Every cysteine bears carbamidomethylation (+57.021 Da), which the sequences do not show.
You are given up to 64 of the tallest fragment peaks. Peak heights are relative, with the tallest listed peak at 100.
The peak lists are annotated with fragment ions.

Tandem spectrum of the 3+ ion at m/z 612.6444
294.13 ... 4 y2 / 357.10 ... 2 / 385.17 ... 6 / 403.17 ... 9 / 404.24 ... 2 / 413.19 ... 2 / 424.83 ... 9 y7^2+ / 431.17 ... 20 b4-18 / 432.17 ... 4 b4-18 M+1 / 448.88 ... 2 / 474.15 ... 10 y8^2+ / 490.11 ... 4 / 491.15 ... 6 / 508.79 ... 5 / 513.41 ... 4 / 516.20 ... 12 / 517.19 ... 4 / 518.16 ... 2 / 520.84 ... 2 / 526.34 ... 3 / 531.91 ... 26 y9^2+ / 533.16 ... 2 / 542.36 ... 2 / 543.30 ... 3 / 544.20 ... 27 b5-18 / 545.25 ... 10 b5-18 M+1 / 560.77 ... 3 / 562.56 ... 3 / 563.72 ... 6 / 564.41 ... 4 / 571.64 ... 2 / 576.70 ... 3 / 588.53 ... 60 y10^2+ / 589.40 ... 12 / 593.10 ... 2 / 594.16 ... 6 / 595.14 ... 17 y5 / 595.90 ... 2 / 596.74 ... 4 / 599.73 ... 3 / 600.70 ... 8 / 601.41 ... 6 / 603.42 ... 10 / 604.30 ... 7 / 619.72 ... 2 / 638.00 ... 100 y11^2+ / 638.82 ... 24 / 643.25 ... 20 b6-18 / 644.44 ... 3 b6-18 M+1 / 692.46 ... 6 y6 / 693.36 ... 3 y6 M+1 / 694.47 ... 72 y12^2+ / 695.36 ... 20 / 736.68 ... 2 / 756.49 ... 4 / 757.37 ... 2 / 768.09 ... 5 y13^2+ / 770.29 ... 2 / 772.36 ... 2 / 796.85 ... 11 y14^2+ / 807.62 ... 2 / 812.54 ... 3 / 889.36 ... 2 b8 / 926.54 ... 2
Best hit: EDGFIVLDVRPEGDFK 99%
Error: +0.7 ppm; Matched intensity: 65%; Bond coverage: 11 of 15; Species: Ceratopteris richardii; Stretches of unproven order: E1-D2, E12-D14, F15-K16

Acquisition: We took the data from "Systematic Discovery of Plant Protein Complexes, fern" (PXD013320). Organism of origin: Ceratopteris richardii. Enzyme used for proteolysis: trypsin. The instrument was Orbitrap Fusion. MS2 resolution: low (0.5 m/z tolerance).